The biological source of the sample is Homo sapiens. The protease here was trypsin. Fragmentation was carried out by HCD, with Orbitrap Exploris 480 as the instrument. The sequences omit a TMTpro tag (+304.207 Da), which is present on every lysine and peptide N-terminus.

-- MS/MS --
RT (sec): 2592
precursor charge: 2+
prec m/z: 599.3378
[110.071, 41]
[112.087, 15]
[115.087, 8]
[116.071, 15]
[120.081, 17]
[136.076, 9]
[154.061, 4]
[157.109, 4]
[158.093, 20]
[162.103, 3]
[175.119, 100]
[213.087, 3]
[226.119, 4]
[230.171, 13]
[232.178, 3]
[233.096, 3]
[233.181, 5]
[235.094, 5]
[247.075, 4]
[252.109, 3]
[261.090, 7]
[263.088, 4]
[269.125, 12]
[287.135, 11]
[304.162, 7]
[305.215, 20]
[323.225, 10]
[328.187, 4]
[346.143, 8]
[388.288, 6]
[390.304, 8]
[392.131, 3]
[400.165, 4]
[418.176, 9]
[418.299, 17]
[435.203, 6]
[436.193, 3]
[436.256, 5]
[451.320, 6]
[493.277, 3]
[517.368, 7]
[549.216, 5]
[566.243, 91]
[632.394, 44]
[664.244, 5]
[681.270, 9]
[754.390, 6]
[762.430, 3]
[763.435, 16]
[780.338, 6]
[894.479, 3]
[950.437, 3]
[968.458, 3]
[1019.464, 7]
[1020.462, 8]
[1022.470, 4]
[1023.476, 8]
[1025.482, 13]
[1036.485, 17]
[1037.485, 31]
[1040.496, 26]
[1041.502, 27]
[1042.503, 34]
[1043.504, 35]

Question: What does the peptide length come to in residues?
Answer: It has 8 residues.

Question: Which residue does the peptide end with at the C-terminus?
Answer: Arginine, written R.

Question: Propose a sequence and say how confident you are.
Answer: MGFNIGVR (confidence 98%)

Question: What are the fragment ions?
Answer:
112.087 imm. R-NH3
120.081 imm. F
157.109 y1-H2O
158.093 y1-NH3
175.119 y1
305.215 whole tag
436.256 b1
493.277 b2
754.390 b4
762.430 y7

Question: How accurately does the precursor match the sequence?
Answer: Theoretical m/z = 599.3403, thus error = -4.2 ppm.